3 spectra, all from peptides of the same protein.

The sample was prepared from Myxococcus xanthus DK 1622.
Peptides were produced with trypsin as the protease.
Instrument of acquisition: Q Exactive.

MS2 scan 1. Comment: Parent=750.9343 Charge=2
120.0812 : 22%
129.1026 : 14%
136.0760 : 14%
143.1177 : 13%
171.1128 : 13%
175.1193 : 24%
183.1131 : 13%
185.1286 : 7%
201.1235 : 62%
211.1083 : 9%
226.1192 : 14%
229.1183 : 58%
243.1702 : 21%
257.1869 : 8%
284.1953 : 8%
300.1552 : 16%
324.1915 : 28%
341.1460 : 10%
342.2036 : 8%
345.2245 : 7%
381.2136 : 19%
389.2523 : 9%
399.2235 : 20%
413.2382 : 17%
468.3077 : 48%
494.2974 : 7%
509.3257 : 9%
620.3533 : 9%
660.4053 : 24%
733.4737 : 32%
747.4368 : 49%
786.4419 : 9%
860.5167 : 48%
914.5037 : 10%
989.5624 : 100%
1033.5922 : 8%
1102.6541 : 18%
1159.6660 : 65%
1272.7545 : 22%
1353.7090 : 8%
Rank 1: EVLGIELSSALTLR
How sure: high, 99%
Fragment matches:
175.1193: y1
389.2523: y3
660.4053: y6
747.4368: y7
860.5167: y8
989.5624: y9
1102.6541: y10
1159.6660: y11
1272.7545: y12
229.1183: b2
342.2036: b3
399.2235: b4
211.1083: b2-H2O
324.1915: b3-H2O
381.2136: b4-H2O
494.2974: b5-H2O
201.1235: a2
143.1177: int. LG-CO
171.1128: int. LG
185.1286: int. AL
284.1953: int. LGI
300.1552: int. GIE
413.2382: int. LGIE

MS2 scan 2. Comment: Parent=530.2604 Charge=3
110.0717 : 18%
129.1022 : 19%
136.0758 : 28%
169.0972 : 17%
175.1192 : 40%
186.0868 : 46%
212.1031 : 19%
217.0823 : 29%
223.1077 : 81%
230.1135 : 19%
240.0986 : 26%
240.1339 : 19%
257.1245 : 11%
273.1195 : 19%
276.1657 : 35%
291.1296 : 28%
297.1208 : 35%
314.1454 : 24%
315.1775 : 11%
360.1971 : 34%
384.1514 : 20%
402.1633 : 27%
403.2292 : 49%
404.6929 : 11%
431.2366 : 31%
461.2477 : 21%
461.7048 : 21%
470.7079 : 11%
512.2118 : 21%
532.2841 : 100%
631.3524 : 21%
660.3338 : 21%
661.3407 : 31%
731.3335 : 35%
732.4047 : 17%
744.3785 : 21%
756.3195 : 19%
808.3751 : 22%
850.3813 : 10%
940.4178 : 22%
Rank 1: RGTPNDDTTVTAGGAR
How sure: high, 99%
Fragment matches:
175.1192: y1
360.1971: y4
431.2366: y5
532.2841: y6
631.3524: y7
732.4047: y8
315.1775: b3
940.4178: b9-H2O
470.7079: b9-H2O(2+)
186.0868: int. AGG
212.1031: int. TAG-H2O
230.1135: int. TAG
257.1245: int. AGGA

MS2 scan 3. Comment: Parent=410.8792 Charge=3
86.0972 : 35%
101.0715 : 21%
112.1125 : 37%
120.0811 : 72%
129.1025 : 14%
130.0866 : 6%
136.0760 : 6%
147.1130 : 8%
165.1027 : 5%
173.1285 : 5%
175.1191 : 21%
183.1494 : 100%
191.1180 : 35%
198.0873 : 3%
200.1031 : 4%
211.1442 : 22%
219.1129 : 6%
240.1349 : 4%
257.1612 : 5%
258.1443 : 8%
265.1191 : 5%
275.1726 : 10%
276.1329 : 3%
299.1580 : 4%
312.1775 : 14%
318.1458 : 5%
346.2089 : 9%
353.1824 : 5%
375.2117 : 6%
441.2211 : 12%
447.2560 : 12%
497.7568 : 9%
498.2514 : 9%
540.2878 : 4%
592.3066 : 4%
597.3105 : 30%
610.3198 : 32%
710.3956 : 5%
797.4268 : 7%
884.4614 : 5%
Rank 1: AFQSSLGVEHR
How sure: high, 99%
Fragment matches:
175.1191: y1
312.1775: y2
441.2211: y3
540.2878: y4
597.3105: y5
299.1580: y5(2+)
710.3956: y6
797.4268: y7
884.4614: y8
219.1129: b2
497.7568: y9-H2O(2+)
498.2514: y9-NH3(2+)
191.1180: a2
240.1349: int. SLG-H2O
258.1443: int. SLG
276.1329: int. FQ
86.0972: immonium L/I
101.0715: immonium Q
120.0811: immonium F

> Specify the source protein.
TonB family protein (MXAN_0821, Q1DE39).

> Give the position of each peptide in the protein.
RGTPNDDTTVTAGGAR (437-452), EVLGIELSSALTLR (534-547), AFQSSLGVEHR (676-686).

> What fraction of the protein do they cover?
A total of 41 of 920 residues (4%).